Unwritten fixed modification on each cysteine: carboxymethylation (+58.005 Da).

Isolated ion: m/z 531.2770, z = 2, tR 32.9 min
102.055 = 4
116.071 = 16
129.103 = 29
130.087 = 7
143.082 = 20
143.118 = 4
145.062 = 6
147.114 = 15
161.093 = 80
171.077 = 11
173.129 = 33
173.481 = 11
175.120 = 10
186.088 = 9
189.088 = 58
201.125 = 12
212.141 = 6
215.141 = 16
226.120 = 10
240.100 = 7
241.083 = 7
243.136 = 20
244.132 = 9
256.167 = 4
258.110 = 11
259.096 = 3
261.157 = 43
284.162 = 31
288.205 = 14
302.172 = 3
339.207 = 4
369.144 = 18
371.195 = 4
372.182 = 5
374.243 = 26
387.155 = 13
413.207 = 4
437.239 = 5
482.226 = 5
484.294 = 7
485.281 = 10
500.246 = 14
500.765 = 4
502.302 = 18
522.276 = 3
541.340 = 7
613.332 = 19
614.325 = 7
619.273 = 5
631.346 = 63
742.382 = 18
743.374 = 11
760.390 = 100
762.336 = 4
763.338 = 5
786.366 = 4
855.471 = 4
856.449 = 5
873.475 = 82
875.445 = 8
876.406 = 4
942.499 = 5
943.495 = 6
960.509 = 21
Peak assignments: E immonium at 102.055 | y1-H2O at 129.103 | y1-NH3 at 130.087 | y1 at 147.114 | a2 at 161.093 | b2-H2O at 171.077 | internal SL-CO at 173.129 | b2 at 189.088 | internal SL at 201.125 | internal LE-CO at 215.141 | internal EQ-H2O at 240.100 | internal EE-H2O at 241.083 | internal LE at 243.136 | y2-NH3 at 244.132 | internal EQ at 258.110 | internal EE at 259.096 | y2 at 261.157 | b3-H2O at 284.162 | b3 at 302.172 | internal EEQ-H2O at 369.144 | internal EQL at 371.195 | y6-NH3(2+) at 372.182 | y3 at 374.243 | internal EEQ at 387.155 | b4-H2O at 413.207 | y7(2+) at 437.239 | y4-H2O at 484.294 | y4-NH3 at 485.281 | y4 at 502.302 | precursor-H2O(2+) at 522.276 | y5-H2O at 613.332 | y5-NH3 at 614.325 | y5 at 631.346 | y6-H2O at 742.382 | y6 at 760.390 | y7-H2O at 855.471 | y7-NH3 at 856.449 | y7 at 873.475 | y8-H2O at 942.499 | y8-H2O isotope at 943.495 | y8 at 960.509
Potential peptides:
#1 TSLEEQLNK - 99%
Modified residues: none
Molecular formula: C44H76N12O18
Share of listed intensity explained: 82%
Backbone bonds with an ion: 8 of 8
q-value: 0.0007
Protein: F-actin cross-linking protein (MEDL_7186, A0A8S3Q5J1)
Residues: 658-666
Species: Mytilus edulis
Order not fixed by the main ion series: none

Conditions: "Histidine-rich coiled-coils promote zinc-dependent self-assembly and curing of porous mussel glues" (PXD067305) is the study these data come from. Taxon: Mytilus edulis. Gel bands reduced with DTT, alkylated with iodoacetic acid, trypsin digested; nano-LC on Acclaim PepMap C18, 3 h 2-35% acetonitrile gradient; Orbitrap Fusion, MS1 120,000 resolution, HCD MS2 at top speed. Cleaved with trypsin. The instrument used was Orbitrap Fusion.